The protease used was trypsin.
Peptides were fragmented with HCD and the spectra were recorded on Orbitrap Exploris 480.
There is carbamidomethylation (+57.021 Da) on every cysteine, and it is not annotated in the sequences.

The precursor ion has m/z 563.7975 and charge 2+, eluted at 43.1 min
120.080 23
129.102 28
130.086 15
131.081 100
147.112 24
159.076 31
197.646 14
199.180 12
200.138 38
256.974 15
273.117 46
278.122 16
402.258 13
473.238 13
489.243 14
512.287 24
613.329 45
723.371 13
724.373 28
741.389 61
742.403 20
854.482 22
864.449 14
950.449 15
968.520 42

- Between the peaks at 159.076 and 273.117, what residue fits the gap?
  Observed 114.041, residue mass 114.043, matched to asparagine (N).

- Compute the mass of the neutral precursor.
  Mass (neutral) 1125.580 Da, computed as (m/z − 1.00728) × 2.

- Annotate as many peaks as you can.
  a2 (131.081); y6 (741.389); b3 (273.117); y5 (613.329); y8 (968.520); y2-H2O (200.138); b2 (159.076); y6-NH3 (724.373); y1-H2O (129.102); y4 (512.287); y1 (147.112); immonium F (120.080); y7 (854.482); y1-NH3 (130.086); y6-H2O (723.371)

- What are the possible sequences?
  SANLQTFFAK (high)

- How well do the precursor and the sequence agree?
  By calculation the m/z is 563.7982, which means an error of -1.3 ppm.

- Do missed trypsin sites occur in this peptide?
  None were missed.

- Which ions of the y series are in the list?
  y1, y4, y5, y6, y7 and y8.